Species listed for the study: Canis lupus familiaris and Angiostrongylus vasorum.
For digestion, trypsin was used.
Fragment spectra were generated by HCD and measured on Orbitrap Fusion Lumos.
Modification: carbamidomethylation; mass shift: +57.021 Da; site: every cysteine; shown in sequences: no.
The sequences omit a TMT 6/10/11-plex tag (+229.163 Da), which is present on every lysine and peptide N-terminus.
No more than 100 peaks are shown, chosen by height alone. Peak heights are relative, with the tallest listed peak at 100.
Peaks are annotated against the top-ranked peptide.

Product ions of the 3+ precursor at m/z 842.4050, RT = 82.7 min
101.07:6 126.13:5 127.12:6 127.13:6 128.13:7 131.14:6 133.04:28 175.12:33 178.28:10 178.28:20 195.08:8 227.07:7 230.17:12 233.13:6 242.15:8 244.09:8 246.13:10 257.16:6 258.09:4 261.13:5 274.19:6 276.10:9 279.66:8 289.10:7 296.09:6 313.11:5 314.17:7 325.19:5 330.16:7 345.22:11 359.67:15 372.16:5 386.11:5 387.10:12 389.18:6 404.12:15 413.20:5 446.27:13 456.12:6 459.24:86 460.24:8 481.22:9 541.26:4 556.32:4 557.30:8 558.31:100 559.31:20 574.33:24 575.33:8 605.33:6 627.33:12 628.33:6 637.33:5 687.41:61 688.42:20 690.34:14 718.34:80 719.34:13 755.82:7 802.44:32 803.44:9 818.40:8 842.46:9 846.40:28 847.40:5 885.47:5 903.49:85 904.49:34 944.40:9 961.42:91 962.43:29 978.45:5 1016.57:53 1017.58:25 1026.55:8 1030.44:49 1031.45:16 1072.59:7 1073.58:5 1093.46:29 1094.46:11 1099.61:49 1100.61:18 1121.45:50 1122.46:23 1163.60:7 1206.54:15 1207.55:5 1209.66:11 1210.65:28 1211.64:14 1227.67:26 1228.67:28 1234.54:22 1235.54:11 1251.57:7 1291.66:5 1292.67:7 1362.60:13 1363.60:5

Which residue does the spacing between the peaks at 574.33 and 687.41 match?
The spacing comes out at 113.08. That corresponds to leucine or isoleucine (L/I), residue mass 113.08.

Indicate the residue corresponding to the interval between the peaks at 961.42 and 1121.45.
The residue mass of cysteine (C) with carbamidomethylation is 160.03, which matches the gap of 160.03.

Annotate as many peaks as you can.
y1 (175.12); y2 (274.19); y3 (345.22); y4 (446.27); y5 (574.33); y6 (687.41); y7 (802.44); y8 (903.49); y9 (1016.57); y10 (1163.60); y11 (1291.66); b3 (459.24); b4 (558.31); b5 (718.34); b6 (846.40); b7 (961.42); b8 (1121.45); b9 (1234.54); b10 (1362.60); y2-NH3 (257.16); y5-H2O (556.32); y5-NH3 (557.30); y8-H2O (885.47); y10-CH4SO (1099.61); y11-CH4SO (1227.67); y11-H2O 2+ (637.33); b7-NH3 (944.40); a5 (690.34); a6 (818.40); a8 (1093.46); a9 (1206.54); internal M(ox)I-CO (233.13); internal IQ (242.15); internal QD (244.09); internal M(ox)I (261.13); internal QM(ox) (276.10); internal CQ (289.10); internal ITD (330.16); internal IQM(ox) (389.18); internal CQD (404.12); immonium Q (101.07); immonium C(cam) (133.04); tag ion (230.17); reporter ion (126.13); reporter ion (127.12); reporter ion (127.13); reporter ion (128.13); reporter ion (131.14); b3 isotope (460.24); b4 isotope (559.31); y5 isotope (575.33); y6 isotope (688.42); b5 isotope (719.34); y7 isotope (803.44); b6 isotope (847.40); y8 isotope (904.49); b7 isotope (962.43); y9 isotope (1017.58); a8 isotope (1094.46); y10-CH4SO isotope (1100.61); b8 isotope (1122.46); a9 isotope (1207.55); y11-CH4SO isotope (1228.67); b9 isotope (1235.54); y11 isotope (1292.67); b10 isotope (1363.60)

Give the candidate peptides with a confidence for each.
{"GGDVCQDCIQM(ox)ITDIQTAVR": "99%"}